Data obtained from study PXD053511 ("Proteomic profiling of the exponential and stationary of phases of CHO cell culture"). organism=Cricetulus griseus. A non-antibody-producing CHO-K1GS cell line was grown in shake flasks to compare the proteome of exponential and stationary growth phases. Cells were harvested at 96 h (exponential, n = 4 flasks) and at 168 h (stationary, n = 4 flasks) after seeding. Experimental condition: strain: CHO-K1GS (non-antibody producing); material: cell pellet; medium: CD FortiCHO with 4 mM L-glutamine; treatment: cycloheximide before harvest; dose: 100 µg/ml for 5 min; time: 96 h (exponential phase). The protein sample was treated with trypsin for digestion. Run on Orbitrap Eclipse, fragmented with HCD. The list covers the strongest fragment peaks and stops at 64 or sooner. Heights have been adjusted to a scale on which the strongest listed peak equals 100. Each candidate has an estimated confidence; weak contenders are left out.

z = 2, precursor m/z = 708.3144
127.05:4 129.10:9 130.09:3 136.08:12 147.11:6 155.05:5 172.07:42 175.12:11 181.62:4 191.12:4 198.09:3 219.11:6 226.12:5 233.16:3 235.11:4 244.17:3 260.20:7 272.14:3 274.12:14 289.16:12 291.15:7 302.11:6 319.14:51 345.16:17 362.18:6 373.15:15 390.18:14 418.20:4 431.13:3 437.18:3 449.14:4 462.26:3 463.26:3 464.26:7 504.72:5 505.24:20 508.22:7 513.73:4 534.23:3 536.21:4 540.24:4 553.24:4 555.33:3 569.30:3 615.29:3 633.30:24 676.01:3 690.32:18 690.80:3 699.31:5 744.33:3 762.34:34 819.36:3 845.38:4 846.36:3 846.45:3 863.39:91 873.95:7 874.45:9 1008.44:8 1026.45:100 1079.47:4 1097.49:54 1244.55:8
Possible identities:
1) GNFAYTEQSENR: 0.99
Precursor error: +2.1 ppm | Cleavages seen: 10 of 11 | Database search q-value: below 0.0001 | Order not fixed by the main ion series: G1-N2
Fragment matches:
136.08: immonium Y
155.05: b2-NH3
172.07: b2
175.12: y1
191.12: int(FA-CO)
219.11: int(FA)
235.11: int(AY)
272.14: y2-NH3
289.16: y2
291.15: a3
302.11: b3-NH3
319.14: b3
362.18: a4
373.15: b4-NH3
390.18: b4
418.20: y3
504.72: y8-H2O²⁺
505.24: y4
513.73: y8²⁺
536.21: b5-NH3
540.24: y9-H2O²⁺
553.24: b5
615.29: y5-H2O
633.30: y5
699.31: parent-H2O²⁺
744.33: y6-H2O
762.34: y6
845.38: y7-H2O
846.36: y7-NH3
863.39: y7
1008.44: y8-H2O
1026.45: y8
1079.47: y9-H2O
1097.49: y9
1244.55: y10